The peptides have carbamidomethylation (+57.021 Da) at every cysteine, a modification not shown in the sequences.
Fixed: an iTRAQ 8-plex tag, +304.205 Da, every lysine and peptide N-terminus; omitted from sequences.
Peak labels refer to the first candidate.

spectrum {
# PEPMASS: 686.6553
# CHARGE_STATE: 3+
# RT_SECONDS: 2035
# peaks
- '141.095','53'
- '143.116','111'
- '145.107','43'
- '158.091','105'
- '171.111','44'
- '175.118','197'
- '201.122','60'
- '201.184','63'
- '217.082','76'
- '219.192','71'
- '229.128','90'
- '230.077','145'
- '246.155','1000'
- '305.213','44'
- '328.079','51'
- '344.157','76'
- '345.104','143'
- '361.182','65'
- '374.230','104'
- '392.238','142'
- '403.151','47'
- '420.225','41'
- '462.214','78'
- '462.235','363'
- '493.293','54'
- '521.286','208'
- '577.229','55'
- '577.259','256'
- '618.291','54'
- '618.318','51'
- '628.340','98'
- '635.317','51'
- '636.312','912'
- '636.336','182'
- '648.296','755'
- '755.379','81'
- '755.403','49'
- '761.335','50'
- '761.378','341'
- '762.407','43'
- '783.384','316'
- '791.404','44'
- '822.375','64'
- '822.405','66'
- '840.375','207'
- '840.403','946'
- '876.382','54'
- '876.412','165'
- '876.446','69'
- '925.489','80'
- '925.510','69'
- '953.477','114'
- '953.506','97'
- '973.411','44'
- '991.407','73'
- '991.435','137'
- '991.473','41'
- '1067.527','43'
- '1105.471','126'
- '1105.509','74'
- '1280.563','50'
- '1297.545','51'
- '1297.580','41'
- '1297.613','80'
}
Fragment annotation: 175.12 y1, 246.16 y2, 361.18 y3, 462.24 y4, 577.26 y5, 648.30 y6, 761.38 y7, 876.41 y8, 991.44 y9, 1105.47 y10, 392.24 b1, 521.29 b2, 636.31 b3, 783.38 b4, 840.40 b5, 953.48 b6, 1067.53 b7, 1297.58 b9, 158.09 y1-NH3, 229.13 y2-NH3, 344.16 y3-NH3, 973.41 y9-H2O, 1280.56 b9-NH3, 493.29 a2, 925.49 a6, 143.12 internal GL-CO, 171.11 internal GL, 217.08 internal DT, 230.08 internal ND, 345.10 internal NDD, 305.21 tag ion
Possible identities:
1. SEDFGLNDDLADTDAR (confident)
Chemical formula: C78[13C]7H132N23[15N]O35; Theoretical neutral mass: 2056.9492 Da; Precursor error: -2.5 ppm; Intensity explained: 76%; Bonds covered: 15 of 15; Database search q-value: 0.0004; Neutral mass: 2056.944 Da; Order not fixed by the main ion series: none

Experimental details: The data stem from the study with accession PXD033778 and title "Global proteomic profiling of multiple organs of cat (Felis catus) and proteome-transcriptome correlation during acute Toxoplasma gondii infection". The biological material was derived from Felis catus. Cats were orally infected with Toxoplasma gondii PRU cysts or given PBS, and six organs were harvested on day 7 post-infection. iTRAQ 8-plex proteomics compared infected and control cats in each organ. Conditions of this sample: time: 7 days post-infection. The proteins were cleaved with trypsin. Instrument | TripleTOF 5600.